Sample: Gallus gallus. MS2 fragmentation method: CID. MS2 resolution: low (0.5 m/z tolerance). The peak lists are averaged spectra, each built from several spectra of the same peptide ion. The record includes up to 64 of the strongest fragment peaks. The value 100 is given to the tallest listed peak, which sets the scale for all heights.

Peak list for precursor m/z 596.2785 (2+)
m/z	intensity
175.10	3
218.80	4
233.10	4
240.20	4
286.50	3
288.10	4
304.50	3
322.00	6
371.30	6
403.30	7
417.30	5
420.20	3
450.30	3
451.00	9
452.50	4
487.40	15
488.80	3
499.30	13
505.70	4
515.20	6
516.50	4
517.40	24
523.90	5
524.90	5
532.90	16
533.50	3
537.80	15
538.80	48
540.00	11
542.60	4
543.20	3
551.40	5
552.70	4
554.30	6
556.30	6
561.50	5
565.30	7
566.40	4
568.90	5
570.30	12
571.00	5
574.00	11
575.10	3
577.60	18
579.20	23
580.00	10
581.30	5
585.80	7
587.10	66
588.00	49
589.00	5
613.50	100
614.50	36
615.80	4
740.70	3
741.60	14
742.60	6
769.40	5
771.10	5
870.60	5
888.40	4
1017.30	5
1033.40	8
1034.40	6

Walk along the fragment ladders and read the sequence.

Precursor at m/z 596.2785 and 2+, hence neutral mass 1190.542 Da.

y ions read from the C-terminal end; the starting point is water plus a proton (19.018):
y1 175.10: +156.08 = R
y3 403.30: +228.20 = tentatively D + L/I, or E + V, or M + P, or N + N, order unknown
y4 516.50: +113.20 = L/I
y5 613.50: +97.00 = P
y6 741.60: +128.10 = K/Q
Last y ion to MH+: 449.95 = an unresolved gap

Beginning at a proton (1.007), read the b ions from the N-terminus:
b ion 322.00: +320.99 = an unresolved gap
b ion 451.00: +129.00 = E
b ion 579.20: +128.20 = K/Q
b ion 888.40: +309.20 = an unresolved gap
The gap from the last b ion to the whole peptide (MH+, less water) is 285.14, which corresponds to tentatively E + R, or V + W, order unknown

Across the two ladders, b 888.40 to the complement of y 403.30: 99.14 = V
Across the two ladders, b 888.40 to the complement of y 175.10: 129.06 = E

From these steps alone: <gap 320.99>E(K/Q)PLVER. Read L as L or I.

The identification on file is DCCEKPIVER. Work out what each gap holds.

DCC weighs 321.045, for the gap of 320.99.
The peptide's calculated mass is 1190.542 Da.

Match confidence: very high, 99%
Identified fragments: 175.10 = y1+, 322.00 = b3+, 403.30 = y3+, 451.00 = b4+, 487.40 = y8++, 499.30 = y4-NH3+, 516.50 = y4+, 538.80 = y9++, 579.20 = b5+, 587.10 = parent-H2O++, 613.50 = y5+, 614.50 = y5+ isotope, 741.60 = y6+, 742.60 = y6+ isotope, 888.40 = b8+